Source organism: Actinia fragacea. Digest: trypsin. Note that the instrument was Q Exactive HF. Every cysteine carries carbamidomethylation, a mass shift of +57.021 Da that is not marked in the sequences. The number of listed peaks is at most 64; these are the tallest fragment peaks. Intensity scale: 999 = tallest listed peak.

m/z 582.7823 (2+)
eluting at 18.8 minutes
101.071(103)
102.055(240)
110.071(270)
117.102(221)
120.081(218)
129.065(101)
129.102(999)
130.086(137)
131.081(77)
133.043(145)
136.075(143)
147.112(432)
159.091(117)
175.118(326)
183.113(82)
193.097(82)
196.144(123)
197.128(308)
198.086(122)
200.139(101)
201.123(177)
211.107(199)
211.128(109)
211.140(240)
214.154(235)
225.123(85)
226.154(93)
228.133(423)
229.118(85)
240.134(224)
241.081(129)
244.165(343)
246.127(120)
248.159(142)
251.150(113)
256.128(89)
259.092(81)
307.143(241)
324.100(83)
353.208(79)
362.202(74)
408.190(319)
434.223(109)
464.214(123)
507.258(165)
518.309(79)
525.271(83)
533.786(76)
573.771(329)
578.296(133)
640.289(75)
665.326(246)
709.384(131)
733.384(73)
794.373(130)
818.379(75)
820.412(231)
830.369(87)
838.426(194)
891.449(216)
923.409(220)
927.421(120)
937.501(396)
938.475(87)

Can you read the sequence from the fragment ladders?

The precursor at m/z 582.7823, charge 2+, has a neutral mass of 1163.550 Da.

Here is the y series, read from the C-terminus and starting from water plus a proton (19.018):
y1 147.112: +128.094 = K
y2 307.143: +160.031 = C(+57.02)
y3 408.190: +101.047 = T
y4 507.258: +99.068 = V
y5 578.296: +71.038 = A
y6 665.326: +87.030 = S
y7 794.373: +129.047 = E
y8 923.409: +129.036 = E
The gap from the last y ion to the whole peptide (MH+) is 241.15, which corresponds to maybe L/I + Q; order not shown

Sequence with mass gaps: (241.15 Da)EESAVTCK.

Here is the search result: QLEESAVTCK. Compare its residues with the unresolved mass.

Gap 241.15 -> QL (241.143)
Whole peptide: calculated 1163.549 Da, measured 1163.550.

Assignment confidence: 99%
Fragment assignments: 129.10 y1-H2O+, 147.11 y1+, 573.77 precursor-H2O++, 408.19 y3+, 665.33 y6+, 307.14 y2+, 102.06 Imm-E, 214.15 a2+, 923.41 y8+, 507.26 y4+, 133.04 Imm-C(cam), 130.09 y1-NH3+, 578.30 y5+, 794.37 y7+, 101.07 a1+, 225.12 b2-NH3+, 640.29 b6-H2O+